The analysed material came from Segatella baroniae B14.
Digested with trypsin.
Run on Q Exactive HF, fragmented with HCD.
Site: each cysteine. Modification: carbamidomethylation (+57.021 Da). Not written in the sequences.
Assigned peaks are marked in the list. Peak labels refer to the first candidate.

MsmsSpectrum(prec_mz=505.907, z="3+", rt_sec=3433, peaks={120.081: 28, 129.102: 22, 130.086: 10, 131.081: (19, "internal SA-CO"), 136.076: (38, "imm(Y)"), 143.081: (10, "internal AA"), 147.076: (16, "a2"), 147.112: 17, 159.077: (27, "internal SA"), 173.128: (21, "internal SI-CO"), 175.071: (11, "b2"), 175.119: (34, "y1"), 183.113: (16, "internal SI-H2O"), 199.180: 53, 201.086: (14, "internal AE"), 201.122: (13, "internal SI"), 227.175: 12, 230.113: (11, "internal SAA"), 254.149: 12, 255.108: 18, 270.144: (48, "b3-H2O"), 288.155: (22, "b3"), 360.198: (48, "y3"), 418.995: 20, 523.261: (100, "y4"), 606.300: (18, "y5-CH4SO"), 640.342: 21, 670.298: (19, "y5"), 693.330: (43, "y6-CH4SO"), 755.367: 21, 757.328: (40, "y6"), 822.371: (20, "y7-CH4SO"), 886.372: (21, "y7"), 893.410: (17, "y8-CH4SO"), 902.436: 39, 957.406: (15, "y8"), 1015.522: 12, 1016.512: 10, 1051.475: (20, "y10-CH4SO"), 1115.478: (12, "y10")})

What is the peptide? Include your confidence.
SSIISAAESM[Oxidation]YANR, high
Likely co-fragmented peptide: LINGTIFDSSYKR/3 at m/z 505.27, with 227.175 -> b2, 640.342 -> y5, 755.367 -> y6, 902.436 -> y7, 1015.522 -> y8